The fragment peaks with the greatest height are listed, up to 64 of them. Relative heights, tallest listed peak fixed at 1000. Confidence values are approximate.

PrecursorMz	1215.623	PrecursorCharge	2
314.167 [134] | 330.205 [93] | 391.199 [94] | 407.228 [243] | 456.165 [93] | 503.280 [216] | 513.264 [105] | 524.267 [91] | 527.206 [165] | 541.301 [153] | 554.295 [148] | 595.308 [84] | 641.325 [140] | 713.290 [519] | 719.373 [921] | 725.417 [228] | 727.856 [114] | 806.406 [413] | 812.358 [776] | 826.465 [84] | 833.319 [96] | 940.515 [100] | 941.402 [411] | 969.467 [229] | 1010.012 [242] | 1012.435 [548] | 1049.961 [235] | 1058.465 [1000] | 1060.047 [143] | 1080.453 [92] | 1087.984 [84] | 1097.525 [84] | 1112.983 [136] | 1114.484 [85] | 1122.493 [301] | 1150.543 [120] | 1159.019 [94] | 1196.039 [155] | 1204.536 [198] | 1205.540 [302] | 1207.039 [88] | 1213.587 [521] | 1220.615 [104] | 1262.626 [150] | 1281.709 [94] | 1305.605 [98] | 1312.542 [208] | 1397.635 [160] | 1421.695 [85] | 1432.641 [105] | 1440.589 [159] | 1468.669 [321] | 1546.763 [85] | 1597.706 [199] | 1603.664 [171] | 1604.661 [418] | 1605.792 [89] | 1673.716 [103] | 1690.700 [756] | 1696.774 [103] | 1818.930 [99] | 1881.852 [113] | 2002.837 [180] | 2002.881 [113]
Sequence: LQDLAALTGGEVITDELGMNLEK, likely, 70%; something unlisted, long shot, 30%
Marked peaks:
503.28,y4
1262.63,y11
1818.93,y17
541.30,b5
725.42,b7
826.47,b8
940.52,b10
1281.71,b13
524.27,b5-NH3
595.31,b6-NH3

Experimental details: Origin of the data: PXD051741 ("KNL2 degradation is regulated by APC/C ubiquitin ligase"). Sample: Arabidopsis thaliana. The sample: extract: IgG bead affinity purification, in-gel tryptic digest. The protease used was trypsin. MS instrument: maXis.